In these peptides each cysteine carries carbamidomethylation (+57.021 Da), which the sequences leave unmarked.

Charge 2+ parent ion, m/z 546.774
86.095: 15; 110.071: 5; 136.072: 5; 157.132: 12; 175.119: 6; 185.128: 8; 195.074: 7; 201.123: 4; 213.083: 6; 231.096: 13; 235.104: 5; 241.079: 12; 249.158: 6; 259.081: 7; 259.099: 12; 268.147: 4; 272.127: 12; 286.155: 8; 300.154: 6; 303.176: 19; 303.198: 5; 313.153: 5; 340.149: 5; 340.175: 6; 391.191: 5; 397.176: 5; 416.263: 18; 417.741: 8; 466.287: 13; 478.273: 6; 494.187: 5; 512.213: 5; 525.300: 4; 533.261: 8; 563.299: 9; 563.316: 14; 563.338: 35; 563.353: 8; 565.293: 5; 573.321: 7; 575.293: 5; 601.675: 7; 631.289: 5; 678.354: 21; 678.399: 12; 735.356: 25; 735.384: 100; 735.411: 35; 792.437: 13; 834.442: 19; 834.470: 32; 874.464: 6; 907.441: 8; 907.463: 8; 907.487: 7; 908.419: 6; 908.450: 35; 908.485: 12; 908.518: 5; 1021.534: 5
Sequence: EEVGDFIQR
Confidence: confident
PTMs: none
Elemental formula: C47H73N13O17
Monoisotopic mass: 1091.5247 Da
Bonds covered: 7 of 8
Observed mass: 1091.533 Da
Peak annotations:
ion	m/z
imm L/I	86.095
y(1)	175.119
a(2)	231.096
b(2)-H2O	241.079
y(2)-NH3	286.155
y(2)	303.176
b(3)-H2O	340.149
b(4)-H2O	397.176
y(3)	416.263
y(4)	563.338
y(5)	678.354
y(6)	735.384
y(7)	834.442

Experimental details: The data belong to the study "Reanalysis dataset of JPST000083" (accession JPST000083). Species: Homo sapiens. Deep proteome profiling of a human induced pluripotent stem cell line by single-shot LC-MS/MS on a two-meter monolithic silica C18 capillary column without prefractionation. there are no experimental groups. Recorded for this sample: strain: 414C2 induced pluripotent stem cell line; material: cells. Proteins were subjected to digestion with trypsin. The peptides were measured on TripleTOF 5600.